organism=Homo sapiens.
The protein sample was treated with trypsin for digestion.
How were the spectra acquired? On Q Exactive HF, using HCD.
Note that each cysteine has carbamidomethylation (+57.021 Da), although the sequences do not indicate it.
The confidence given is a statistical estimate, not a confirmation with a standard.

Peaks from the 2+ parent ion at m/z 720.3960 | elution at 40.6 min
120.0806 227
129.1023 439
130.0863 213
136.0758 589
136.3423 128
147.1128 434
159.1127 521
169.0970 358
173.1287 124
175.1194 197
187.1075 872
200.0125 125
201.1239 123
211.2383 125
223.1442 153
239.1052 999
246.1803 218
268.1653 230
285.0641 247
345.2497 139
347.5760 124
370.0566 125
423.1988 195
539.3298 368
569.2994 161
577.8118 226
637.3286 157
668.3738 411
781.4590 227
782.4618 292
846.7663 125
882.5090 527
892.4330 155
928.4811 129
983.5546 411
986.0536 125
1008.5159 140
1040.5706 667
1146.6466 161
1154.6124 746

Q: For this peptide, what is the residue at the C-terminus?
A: Lysine, K.

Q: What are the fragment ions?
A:
129.1023  y(1)-18
130.0863  y(1)-17
147.1128  y(1)
159.1127  a(2)
169.0970  b(2)-18
187.1075  b(2)
246.1803  y(2)
268.1653  b(3)-18
345.2497  y(3)
423.1988  int. EGHV
539.3298  y(5)
569.2994  y(11)-17^2
577.8118  y(11)^2
668.3738  y(6)
781.4590  y(7)
882.5090  y(8)
983.5546  y(9)
1040.5706  y(10)
1154.6124  y(11)

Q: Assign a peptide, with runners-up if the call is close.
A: VSVNGTTIEGHVVK - firm, 99%

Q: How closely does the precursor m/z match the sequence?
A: The calculated m/z comes out at 720.3963, for an error of -0.4 ppm.

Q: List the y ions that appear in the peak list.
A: y1, y2, y3, y5, y6, y7, y8, y9, y10 and y11.

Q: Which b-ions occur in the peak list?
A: b2.